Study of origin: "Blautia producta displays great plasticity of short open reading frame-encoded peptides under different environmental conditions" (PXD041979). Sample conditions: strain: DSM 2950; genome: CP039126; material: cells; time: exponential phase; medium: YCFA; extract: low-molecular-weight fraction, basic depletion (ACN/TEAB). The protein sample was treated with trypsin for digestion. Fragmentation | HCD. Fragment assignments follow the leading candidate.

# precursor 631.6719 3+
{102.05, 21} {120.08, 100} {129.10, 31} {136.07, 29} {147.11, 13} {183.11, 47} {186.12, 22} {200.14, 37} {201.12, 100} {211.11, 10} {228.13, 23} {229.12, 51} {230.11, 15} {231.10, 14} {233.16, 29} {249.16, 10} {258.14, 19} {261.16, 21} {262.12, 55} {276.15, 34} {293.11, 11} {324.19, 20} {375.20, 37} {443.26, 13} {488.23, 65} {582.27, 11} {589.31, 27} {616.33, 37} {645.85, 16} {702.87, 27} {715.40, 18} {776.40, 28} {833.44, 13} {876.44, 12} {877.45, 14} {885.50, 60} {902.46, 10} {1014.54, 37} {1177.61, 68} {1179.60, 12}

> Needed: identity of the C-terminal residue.
K (lysine).

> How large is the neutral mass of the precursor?
Evaluating 3 × (m/z − 1.00728) gives 1891.994 Da.

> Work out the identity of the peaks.
147.11 [y1 +K], 276.15 [y2 +E], 488.23 [y4 +PD], 616.33 [y5 +K], 715.40 [y6 +V], 885.50 [y8 +GL], 443.26 [y8^2+], 1014.54 [y9 +E], 1177.61 [y10 +Y], 589.31 [y10^2+], 645.85 [y11^2+ +I], 702.87 [y12^2+ +N], 776.40 [y13^2+ +F], 229.12 [b2 +EV], 129.10 [y1-H2O], 258.14 [y2-H2O], 211.11 [b2-H2O], 324.19 [b3-H2O], 102.05 [a1], 201.12 [a2], 200.14 [int(NI-CO)], 228.13 [int(NI)], 233.16 [int(LF-CO)], 261.16 [int(LF)], 262.12 [int(FN)], 293.11 [int(YE)], 375.20 [int(LFN)], 120.08 [immonium F], 136.07 [immonium Y]

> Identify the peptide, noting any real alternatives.
1) EVLFNIYEGLVKPDEK: 0.99

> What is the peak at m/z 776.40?
The m/z 776.40 peak is y13^2+, meaning the last 13 residues (FNIYEGLVKPDEK), charge 2+.

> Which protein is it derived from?
ABC transporter substrate-binding protein (GXM18_26750, A0ABX6JJ88), residues 76 to 91.

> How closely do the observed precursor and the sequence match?
The theoretical m/z is 631.6717, which gives an error of +0.4 ppm.